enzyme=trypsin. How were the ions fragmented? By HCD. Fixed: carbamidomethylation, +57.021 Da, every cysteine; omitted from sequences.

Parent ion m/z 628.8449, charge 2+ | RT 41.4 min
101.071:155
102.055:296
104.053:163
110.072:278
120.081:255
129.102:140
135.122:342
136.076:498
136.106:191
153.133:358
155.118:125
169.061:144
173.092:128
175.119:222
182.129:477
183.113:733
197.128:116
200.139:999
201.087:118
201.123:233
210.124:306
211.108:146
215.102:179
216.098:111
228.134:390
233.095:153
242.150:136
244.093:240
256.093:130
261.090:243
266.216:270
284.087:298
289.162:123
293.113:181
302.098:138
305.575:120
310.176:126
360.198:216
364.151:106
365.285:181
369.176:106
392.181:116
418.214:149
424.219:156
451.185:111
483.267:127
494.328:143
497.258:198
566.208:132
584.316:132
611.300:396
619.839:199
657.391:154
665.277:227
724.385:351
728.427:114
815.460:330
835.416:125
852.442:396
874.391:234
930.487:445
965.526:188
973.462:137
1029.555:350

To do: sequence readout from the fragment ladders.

The neutral mass is 1255.675 Da for the 2+ precursor at m/z 628.8449.

y series | from C-terminus | start H2O + H+ (19.018):
y1 153.133: +134.115 = K(+6.02)
y2 266.216: +113.083 = L/I
y3 365.285: +99.069 = V
y4 494.328: +129.043 = E
y5 657.391: +163.063 = Y
y6 728.427: +71.036 = A
y7 815.460: +87.033 = S
y8 930.487: +115.027 = D
y9 1029.555: +99.068 = V
Delta mass, final y ion to intact peptide (MH+): 227.13 = a gap that fits A + R, or L/I + N, or Q + V (order open)

Result: {227.13}VDSAYEVLK[Label:13C(6)], incomplete where a mass is shown. Each L may be isoleucine.

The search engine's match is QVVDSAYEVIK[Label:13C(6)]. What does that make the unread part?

QV weighs 227.127, for the gap of 227.13.
Calculated mass 1255.676 Da; observed 1255.675 Da.

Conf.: 0.99
Fragment ions: a1 at 101.071 | immonium E at 102.055 | y1-18 at 135.122 | immonium Y at 136.076 | y1-17 at 136.106 | y1 at 153.133 | a2 at 200.139 | b2-18 at 210.124 | b2-17 at 211.108 | b2 at 228.134 | y2 at 266.216 | b3-17 at 310.176 | int(AYE) at 364.151 | y3 at 365.285 | int(YEV) at 392.181 | b4-18 at 424.219 | int(SAYE) at 451.185 | y4 at 494.328 | precursor-18(2+) at 619.839 | y5 at 657.391 | y6 at 728.427 | y7 at 815.460 | b8-18 at 874.391 | y8 at 930.487 | b9-18 at 973.462 | y9 at 1029.555